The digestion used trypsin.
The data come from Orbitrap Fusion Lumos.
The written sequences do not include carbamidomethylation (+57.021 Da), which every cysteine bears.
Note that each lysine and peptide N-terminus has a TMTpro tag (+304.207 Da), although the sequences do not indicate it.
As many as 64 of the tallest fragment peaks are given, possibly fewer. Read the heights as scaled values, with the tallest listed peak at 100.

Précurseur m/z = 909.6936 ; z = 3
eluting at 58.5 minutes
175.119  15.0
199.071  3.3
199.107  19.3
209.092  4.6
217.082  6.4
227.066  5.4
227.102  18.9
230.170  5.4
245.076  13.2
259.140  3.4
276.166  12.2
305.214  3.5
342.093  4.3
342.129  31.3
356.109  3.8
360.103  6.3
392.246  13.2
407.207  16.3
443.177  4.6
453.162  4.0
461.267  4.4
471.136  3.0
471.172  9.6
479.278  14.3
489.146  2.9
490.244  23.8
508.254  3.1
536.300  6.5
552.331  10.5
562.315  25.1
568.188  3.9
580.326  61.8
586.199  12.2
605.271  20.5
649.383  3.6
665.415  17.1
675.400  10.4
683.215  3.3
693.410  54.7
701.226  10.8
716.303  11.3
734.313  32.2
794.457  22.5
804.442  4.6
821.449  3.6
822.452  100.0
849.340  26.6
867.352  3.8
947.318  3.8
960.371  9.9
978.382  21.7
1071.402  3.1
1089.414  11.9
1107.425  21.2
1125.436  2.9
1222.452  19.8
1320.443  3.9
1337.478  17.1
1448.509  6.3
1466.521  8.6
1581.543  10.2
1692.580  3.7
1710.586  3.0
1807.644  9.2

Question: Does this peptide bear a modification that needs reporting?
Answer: Yes; phosphorylation on T17.

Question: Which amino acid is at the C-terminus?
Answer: Arginine (R).

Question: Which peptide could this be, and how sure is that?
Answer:
1. SSTLEPEDEDDEEDEDT(+79.97)MTR (confidence 0.99)

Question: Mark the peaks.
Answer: 822.452 b5, 580.326 b3, 693.410 b4, 734.313 y6-98, 342.129 internal PED, 849.340 y7-98, 562.315 b3-18, 490.244 y4-98, 794.457 a5, 978.382 y8-98, 1107.425 y9-98, 605.271 y5-98, 1222.452 y10-98, 199.107 internal EP-28, 227.102 internal EP, 1337.478 y11-98, 665.415 a4, 407.207 y3, 175.119 y1, 479.278 b2, 245.076 internal ED, 392.246 b1, 276.166 y2, 586.199 internal PEDED, 701.226 internal PEDEDD, 552.331 a3, 675.400 b4-18, 1581.543 y13-98, 471.172 internal EPED, 1807.644 y15-98, 1466.521 y12-98, 217.082 internal ED-28, 360.103 internal DED, 227.066 internal ED-18, 804.442 b5-18, 209.092 internal EP-18, 461.267 b2-18, 342.093 internal DED-18, 947.318 y7, 305.214 tag ion, 259.140 y2-17, 1710.586 y14-98, 489.146 internal EDED

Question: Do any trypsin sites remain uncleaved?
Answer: No site was missed.

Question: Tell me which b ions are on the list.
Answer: b1, b2, b3, b4 and b5.

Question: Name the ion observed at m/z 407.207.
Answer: The signal at m/z 407.207 is annotated y3: the last 3 residues (MTR), charge 1+.

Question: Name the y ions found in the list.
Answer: y1, y2, y3 and y7.